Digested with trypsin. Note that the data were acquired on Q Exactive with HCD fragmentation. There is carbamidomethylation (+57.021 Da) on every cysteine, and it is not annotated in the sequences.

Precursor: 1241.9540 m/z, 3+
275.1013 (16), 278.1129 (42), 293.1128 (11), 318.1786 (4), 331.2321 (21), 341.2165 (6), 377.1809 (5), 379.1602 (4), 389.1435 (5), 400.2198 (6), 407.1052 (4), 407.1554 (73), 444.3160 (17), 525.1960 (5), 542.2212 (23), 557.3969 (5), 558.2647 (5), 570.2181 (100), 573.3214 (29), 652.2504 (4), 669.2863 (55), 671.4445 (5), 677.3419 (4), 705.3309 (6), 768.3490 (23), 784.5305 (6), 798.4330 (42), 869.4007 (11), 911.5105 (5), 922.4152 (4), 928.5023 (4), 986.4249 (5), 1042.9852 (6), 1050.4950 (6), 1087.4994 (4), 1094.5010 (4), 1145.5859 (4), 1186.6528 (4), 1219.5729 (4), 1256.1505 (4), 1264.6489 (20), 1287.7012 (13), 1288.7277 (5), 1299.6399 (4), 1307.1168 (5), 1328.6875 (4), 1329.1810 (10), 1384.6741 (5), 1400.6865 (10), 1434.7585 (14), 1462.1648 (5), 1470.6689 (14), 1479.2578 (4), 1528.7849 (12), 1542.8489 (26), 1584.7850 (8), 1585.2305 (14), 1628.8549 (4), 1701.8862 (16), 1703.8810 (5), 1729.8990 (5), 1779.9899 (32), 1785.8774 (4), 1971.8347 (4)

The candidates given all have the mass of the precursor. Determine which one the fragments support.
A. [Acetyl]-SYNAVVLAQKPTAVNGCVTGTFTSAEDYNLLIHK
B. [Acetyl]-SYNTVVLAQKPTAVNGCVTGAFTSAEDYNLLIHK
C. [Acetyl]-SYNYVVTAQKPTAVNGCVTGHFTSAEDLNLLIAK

Best fit: C
The b and y ions that match come to 2 for A, 3 for B and 19 for C.

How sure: strong, 90%
Ions assigned: 570.2181 is b4; 407.1554 is b3; 669.2863 is b5; 278.1129 is internal-YN; 768.3490 is b6; 542.2212 is a4; 331.2321 is y3; 1264.6489 is y24^2+; 444.3160 is y4; 275.1013 is b2-18; 1434.7585 is y13; 1470.6689 is b27^2+; 1287.7012 is y12; 869.4007 is b7; 293.1128 is b2; 1329.1810 is y25^2+ isotope; 784.5305 is y7; 400.2198 is internal-VTAQ; 1050.4950 is b9-18; 341.2165 is internal-LNL; 1462.1648 is b27-17^2+; 557.3969 is y5; 377.1809 is internal-NYV; 1729.8990 is y16; 671.4445 is y6; 389.1435 is b3-18; 922.4152 is b8-18; 1628.8549 is y15; 652.2504 is b5-17; 1186.6528 is y11; 1328.6875 is y25^2+; 379.1602 is a3